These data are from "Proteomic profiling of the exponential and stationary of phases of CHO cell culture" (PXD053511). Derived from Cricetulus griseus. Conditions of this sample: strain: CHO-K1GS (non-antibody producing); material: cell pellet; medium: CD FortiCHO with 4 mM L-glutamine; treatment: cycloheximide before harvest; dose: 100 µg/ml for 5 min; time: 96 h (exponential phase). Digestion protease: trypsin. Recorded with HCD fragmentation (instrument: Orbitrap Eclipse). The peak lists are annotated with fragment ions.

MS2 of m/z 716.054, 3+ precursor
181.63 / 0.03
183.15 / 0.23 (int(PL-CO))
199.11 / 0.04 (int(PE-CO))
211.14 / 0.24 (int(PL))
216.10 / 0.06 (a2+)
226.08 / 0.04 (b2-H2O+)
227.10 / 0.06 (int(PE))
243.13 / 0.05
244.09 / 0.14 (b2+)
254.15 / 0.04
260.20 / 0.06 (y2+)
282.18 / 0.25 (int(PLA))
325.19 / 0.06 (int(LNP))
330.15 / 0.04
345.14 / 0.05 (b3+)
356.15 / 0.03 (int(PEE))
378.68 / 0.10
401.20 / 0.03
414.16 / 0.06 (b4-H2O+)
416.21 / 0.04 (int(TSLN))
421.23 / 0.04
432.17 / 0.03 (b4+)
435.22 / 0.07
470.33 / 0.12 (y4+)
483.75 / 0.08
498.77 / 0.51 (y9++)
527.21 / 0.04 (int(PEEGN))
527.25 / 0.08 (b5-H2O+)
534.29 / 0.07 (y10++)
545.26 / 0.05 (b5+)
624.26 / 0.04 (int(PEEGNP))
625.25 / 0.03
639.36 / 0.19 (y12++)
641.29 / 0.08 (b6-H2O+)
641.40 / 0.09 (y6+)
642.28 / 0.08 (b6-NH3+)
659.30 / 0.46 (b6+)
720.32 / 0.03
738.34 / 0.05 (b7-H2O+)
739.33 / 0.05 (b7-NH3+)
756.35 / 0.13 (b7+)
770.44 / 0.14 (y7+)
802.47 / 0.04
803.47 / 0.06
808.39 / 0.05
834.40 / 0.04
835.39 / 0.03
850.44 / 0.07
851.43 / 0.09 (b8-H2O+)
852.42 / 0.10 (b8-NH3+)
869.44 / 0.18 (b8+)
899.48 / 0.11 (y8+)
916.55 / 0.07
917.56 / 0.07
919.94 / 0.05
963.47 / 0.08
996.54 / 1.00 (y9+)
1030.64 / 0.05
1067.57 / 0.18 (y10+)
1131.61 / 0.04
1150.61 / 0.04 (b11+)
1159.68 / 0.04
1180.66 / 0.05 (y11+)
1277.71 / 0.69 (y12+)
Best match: NETSLNPLPLAPEEGNPLLK
Estimated confidence: 99%
Molecular formula: C95H156N24O32; Monoisotopic mass: 2145.1317 Da; Intensity explained: 83%; Cleavages seen: 15 of 19